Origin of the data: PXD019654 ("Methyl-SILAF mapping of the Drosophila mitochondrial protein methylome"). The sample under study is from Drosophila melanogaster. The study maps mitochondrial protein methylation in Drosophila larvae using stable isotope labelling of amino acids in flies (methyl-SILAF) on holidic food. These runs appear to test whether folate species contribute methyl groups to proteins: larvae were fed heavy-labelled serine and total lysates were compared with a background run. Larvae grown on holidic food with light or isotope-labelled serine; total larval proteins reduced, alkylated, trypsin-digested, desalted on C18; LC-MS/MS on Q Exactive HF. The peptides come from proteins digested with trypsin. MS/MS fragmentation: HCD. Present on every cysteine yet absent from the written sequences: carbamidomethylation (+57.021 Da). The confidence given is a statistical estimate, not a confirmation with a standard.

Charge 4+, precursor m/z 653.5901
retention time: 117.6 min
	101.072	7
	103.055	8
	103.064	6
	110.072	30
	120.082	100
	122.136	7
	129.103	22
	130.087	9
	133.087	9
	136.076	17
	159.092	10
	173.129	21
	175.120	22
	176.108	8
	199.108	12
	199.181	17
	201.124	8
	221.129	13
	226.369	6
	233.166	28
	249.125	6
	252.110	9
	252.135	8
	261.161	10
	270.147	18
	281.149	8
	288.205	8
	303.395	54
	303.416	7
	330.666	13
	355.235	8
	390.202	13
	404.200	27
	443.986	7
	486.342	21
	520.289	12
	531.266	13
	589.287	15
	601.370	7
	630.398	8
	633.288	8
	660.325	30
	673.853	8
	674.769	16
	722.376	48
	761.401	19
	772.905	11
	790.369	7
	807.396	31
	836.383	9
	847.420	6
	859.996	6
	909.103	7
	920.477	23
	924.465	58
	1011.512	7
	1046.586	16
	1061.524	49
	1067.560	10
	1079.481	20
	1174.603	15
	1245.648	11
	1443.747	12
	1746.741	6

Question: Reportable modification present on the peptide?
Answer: No.

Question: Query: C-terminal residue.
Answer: Arginine, R.

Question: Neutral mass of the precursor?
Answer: Neutral mass = 4 × (m/z − 1.00728) = 2610.331 Da.

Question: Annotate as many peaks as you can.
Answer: 110.072 imm. H, 120.082 imm. F, 136.076 imm. Y, 173.129 a2, 175.120 y1, 199.108 internal-TP, 201.124 b2, 221.129 internal-FT-CO, 233.166 internal-FI-CO, 249.125 internal-FT, 252.110 internal-HN, 252.135 internal-PTA-H2O, 261.161 internal-FI, 270.147 internal-PTA, 288.205 y2, 330.666 b6(2+), 390.202 b10(3+), 404.200 b7(2+), 486.342 y4, 520.289 internal-PTALH, 531.266 y8(2+), 589.287 b5, 601.370 y5, 660.325 b6, 673.853 y11(2+), 722.376 y12(2+), 761.401 y6, 772.905 y13(2+), 790.369 b7-NH3, 807.396 b7, 920.477 b8, 924.465 y7, 1061.524 y8, 1174.603 y9, 1245.648 y10, 1443.747 y12

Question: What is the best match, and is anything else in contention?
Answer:
1. SLHNHAFIFTPTALHYCDVVIR [0.99]

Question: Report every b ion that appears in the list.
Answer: b2, b5, b6, b7, b8 and b10.

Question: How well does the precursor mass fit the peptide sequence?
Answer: Calculated m/z 653.5864 implies an error of +5.6 ppm.

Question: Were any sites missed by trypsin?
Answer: No, none.

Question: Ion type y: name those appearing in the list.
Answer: y1, y2, y4, y5, y6, y7, y8, y9, y10, y11, y12 and y13.